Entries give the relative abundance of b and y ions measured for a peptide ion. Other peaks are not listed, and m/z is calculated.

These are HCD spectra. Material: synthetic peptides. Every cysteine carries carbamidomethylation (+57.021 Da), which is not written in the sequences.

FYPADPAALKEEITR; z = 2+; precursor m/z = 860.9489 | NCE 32
175.12	6	y1
311.14	13	b2
389.25	5	y3
480.28	4	y8++
515.80	4	y9++
518.29	6	y4
564.32	71	y10++
621.84	16	y11++
647.34	10	y5
657.36	7	y12++
705.88	100	y13++
762.35	3	b7
775.43	18	y6
787.41	8	y14++
888.51	12	y7
959.55	15	y8
1030.59	6	y9
1127.64	95	y10
1242.67	15	y11
1313.71	9	y12
1410.76	31	y13

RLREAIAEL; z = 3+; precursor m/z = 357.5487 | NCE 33
132.10	100	y1
278.17	47	b4++
313.69	86	b5++
370.23	89	b6++
405.75	59	b7++
470.27	34	b8++
626.37	14	b5
739.46	16	b6

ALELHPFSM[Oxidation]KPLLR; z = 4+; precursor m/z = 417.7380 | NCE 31
175.12	17	y1
185.13	15	b2
249.67	19	y4++
288.20	6	y2
313.72	1	y5++
368.88	6	y9+++
387.24	1	y6++
401.29	9	y3
414.57	9	y10+++
430.75	5	y7++
495.27	5	y12+++
498.34	100	y4
504.29	7	y8++
532.97	2	y13+++
552.82	56	y9++
621.34	8	y10++
626.43	10	y5
677.89	2	y11++
742.41	2	y12++
860.50	8	y7
1007.57	4	y8
1104.62	4	y9

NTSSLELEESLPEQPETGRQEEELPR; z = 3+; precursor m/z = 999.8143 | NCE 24
175.12	1	y1
216.10	12	b2
272.17	1	y2
303.13	1	b3
385.26	1	y3
390.16	2	b4
503.25	2	b5
514.30	1	y4
557.29	1	y9++
607.81	1	y10++
632.29	9	b6
643.34	1	y5
672.33	1	y11++
720.86	17	y12++
745.37	5	b7
784.89	6	y13++
849.41	2	y14++
874.42	4	b8
897.93	100	y15++
900.44	1	y7
954.48	22	y16++
997.99	29	y17++
1003.46	4	b9
1056.54	1	y8
1062.51	30	y18++
1090.49	3	b10
1127.04	35	y19++
1183.58	31	y20++
1203.57	2	b11
1214.61	1	y10
1242.57	1	b22++
1248.10	28	y21++
1304.64	9	y22++
1348.16	10	y23++
1363.64	1	b24++
1391.67	11	y24++
1429.67	1	b13
1557.73	1	b14

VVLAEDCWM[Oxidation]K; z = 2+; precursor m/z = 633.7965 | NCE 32
147.11	8	y1
199.14	100	b2
294.15	13	y2
312.23	18	b3
383.27	3	b4
442.67	1	y6++
478.19	2	y7++
480.23	10	y3
512.31	1	b5
534.73	6	y8++
584.26	1	y9++
640.26	15	y4
755.29	20	y5
884.33	34	y6
955.36	52	y7
973.44	1	b8
1068.45	55	y8
1167.52	4	y9

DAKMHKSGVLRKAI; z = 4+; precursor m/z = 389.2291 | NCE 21
132.10	9	y1
187.07	11	b2
203.14	3	y2
292.14	18	b5++
324.55	29	y9+++
356.18	52	b6++
370.24	9	y10+++
378.76	3	y7++
399.70	9	b7++
413.92	34	y11+++
422.27	89	y8++
446.21	3	b4
451.26	14	b12+++
456.61	100	y12+++
474.94	43	b13+++
480.29	54	y13+++
486.32	51	y9++
487.34	8	y4
554.85	10	y10++
583.27	17	b5
600.42	4	y5
620.37	5	y11++
843.54	3	y8

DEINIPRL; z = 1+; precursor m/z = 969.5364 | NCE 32
245.08	24	b2
358.16	21	b3
385.26	36	y3
472.20	54	b4
498.34	12	y4
585.29	13	b5
612.38	12	y5
725.47	55	y6
854.51	100	y7

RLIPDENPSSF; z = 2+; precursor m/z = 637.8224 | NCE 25
166.09	13	y1
253.12	30	y2
270.19	2	b2
340.15	1	y3
362.70	1	b6++
383.28	55	b3
419.72	6	b7++
437.20	36	y4
468.25	7	b8++
480.33	1	b4
511.77	7	b9++
551.25	4	y5
555.28	2	b10++
595.36	4	b5
724.40	14	b6
838.44	100	b7
892.37	26	y8
1022.53	33	b9
1109.56	11	b10

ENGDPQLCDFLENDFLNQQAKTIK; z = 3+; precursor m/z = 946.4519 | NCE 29
147.11	19	y1
244.09	22	b2
260.20	12	y2
301.11	5	b3
361.24	35	y3
416.14	24	b4
465.77	8	y8++
489.34	20	y4
522.31	8	y9++
560.38	22	y5
595.85	14	y10++
641.25	9	b6
653.36	6	y11++
688.44	17	y6
710.38	14	y12++
754.34	13	b7
774.90	12	y13++
816.49	16	y7
831.45	17	y14++
904.98	16	y15++
930.54	44	y8
962.49	29	y16++
1029.39	2	b9
1042.51	62	y17++
1099.05	61	y18++
1163.08	10	y19++
1190.69	21	y10
1211.61	100	y20++
1269.12	4	y21++
1297.63	8	y22++
1305.72	11	y11
1419.76	19	y12
1548.80	18	y13
1661.89	8	y14
1808.95	4	y15
1923.98	2	y16

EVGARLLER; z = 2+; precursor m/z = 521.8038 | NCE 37
175.12	100	y1
229.12	9	b2
304.16	7	y2
343.72	3	y5++
379.24	6	y6++
407.75	12	y7++
417.25	18	y3
457.28	76	y8++
530.33	34	y4
626.36	5	b6
739.45	13	b7
757.47	5	y6
868.49	37	b8

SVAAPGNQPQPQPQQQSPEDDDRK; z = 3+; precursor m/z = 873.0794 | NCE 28
187.11	35	b2
258.14	81	b3
303.21	9	y2
329.18	22	b4
418.24	9	y3
437.70	7	y7++
481.21	4	y8++
533.27	9	y4
545.24	2	y9++
597.30	1	b7
609.27	2	y10++
648.29	3	y5
721.83	22	y12++
725.36	5	b8
777.34	2	y6
785.86	1	y13++
834.38	22	y14++
874.39	13	y7
946.94	29	y16++
950.47	2	b10
961.42	7	y8
1010.97	2	y17++
1067.99	3	y18++
1089.48	4	y9
1096.50	8	y19++
1145.03	100	y20++
1180.55	7	y21++
1216.07	20	y22++
1217.54	7	y10
1442.65	8	y12
1667.76	3	y14
1892.87	1	y16

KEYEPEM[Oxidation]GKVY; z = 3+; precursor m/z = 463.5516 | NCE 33
182.08	93	y1
258.14	22	b2
281.15	13	y2
307.15	4	y5++
324.16	3	b5++
409.24	6	y3
420.20	13	y7++
421.21	48	b3
466.27	28	y4
550.25	100	b4
613.30	33	y5
647.30	13	b5
742.34	3	y6
776.35	17	b6
839.40	3	y7

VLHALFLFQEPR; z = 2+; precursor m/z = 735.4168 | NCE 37
175.12	11	y1
213.16	3	b2
272.17	100	y2
350.22	85	b3
401.21	5	y3
421.26	29	b4
529.27	8	y4
534.34	9	b5
629.34	8	y10++
676.34	23	y5
681.41	5	b6
685.88	1	y11++
789.43	26	y6
794.49	2	b7
936.49	49	y7
941.56	1	b8
1049.58	61	y8
1120.61	66	y9
1257.67	10	y10
1370.76	1	y11